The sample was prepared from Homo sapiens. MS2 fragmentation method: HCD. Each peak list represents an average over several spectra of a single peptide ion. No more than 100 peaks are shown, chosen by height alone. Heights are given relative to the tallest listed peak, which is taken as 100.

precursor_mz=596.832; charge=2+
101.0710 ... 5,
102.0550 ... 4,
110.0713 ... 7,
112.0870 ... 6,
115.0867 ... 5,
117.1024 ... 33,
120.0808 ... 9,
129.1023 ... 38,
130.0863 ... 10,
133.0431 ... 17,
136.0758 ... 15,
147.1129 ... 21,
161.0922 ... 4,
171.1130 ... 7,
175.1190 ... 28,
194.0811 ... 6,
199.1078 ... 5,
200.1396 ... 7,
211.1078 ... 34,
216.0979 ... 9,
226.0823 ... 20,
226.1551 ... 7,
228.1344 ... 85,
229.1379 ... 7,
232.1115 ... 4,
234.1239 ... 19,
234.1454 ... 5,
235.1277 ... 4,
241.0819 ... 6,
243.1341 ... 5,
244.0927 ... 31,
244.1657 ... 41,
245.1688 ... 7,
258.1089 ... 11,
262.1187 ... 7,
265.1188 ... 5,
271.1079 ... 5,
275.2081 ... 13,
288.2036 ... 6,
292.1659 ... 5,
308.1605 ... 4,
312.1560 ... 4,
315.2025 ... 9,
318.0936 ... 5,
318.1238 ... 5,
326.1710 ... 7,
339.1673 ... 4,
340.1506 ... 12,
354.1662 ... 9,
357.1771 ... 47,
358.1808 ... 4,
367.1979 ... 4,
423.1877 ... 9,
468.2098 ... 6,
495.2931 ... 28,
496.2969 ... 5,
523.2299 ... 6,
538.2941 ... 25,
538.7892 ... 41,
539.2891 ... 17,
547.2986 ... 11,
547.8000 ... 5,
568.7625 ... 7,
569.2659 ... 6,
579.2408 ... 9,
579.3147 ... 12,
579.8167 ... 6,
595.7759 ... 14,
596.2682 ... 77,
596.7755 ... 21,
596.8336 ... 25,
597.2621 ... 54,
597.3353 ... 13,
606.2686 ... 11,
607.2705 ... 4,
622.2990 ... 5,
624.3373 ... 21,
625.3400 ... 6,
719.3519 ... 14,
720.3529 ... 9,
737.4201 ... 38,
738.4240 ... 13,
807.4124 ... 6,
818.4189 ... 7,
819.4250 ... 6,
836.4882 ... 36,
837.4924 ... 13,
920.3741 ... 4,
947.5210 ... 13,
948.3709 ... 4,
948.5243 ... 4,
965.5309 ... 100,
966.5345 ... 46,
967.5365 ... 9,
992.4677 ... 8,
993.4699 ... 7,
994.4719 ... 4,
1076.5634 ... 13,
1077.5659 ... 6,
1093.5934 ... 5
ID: VQEVLEGYKK (very strong)
Elemental formula: C54H89N13O17 | Explained intensity: 55% | Cleavages seen: 8 of 9 | Order not fixed by the main ion series: G7-Y8
Explained peaks: 965.5309 = y8 | 228.1344 = b2 | 357.1771 = b3 | 966.5345 = y8 isotope | 538.7892 = y9-NH3++ | 129.1023 = y1-H2O | 737.4201 = y6 | 836.4882 = y7 | 211.1078 = b2-NH3 | 495.2931 = y4 | 538.2941 = y9-H2O++ | 596.8336 = p++ | 624.3373 = y5 | 147.1129 = y1 | 539.2891 = y9-NH3++ isotope | 136.0758 = Y immonium | 837.4924 = y7 isotope | 947.5210 = y8-H2O | 738.4240 = y6 isotope | 1076.5634 = y9-NH3 | 597.3353 = p++ isotope | 275.2081 = y2 | 340.1506 = b3-NH3 | 258.1089 = internal-QE | 547.2986 = y9++ | 130.0863 = y1-NH3 | 967.5365 = y8 2nd isotope | 200.1396 = a2 | 229.1379 = b2 isotope | 625.3400 = y5 isotope | 1077.5659 = y9-NH3 isotope | 1093.5934 = y9 | 243.1341 = internal-LE | 101.0710 = Q immonium | 496.2969 = y4 isotope | 547.8000 = y9++ isotope | 292.1659 = internal-YK | 102.0550 = E immonium | 339.1673 = b3-H2O | 358.1808 = b3 isotope | 948.5243 = y8-H2O isotope